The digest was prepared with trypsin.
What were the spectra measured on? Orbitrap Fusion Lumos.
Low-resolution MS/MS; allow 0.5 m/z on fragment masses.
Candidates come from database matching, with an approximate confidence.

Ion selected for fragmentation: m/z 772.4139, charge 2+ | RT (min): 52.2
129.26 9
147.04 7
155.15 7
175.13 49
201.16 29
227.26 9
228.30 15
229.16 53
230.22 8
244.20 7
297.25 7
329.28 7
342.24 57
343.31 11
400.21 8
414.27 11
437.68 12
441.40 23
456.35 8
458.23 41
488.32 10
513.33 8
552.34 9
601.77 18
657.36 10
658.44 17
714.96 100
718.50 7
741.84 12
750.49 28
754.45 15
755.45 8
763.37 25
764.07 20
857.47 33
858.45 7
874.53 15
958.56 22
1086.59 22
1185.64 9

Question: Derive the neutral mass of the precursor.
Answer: 1542.813 Da, i.e. (m/z − 1.00728) × 2.

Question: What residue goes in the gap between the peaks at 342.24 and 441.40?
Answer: Taking the difference yields 99.16, in agreement with valine (V), residue mass 99.07.

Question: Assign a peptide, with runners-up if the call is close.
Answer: DLIVQTPYRPGER
Certainty: confident, 99%
Lower-ranked matches: -

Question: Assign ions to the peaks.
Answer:
* 175.13 = y1
* 201.16 = a2
* 229.16 = b2
* 342.24 = b3
* 437.68 = y7^2+
* 441.40 = b4
* 458.23 = y4
* 488.32 = y8^2+
* 552.34 = b5-17
* 601.77 = y10^2+
* 658.44 = y11^2+
* 714.96 = y12^2+
* 750.49 = b7-17
* 763.37 = precursor-18^2+
* 857.47 = y7-17
* 858.45 = y7-17 isotope
* 874.53 = y7
* 958.56 = y8-17
* 1086.59 = b9
* 1185.64 = y10-17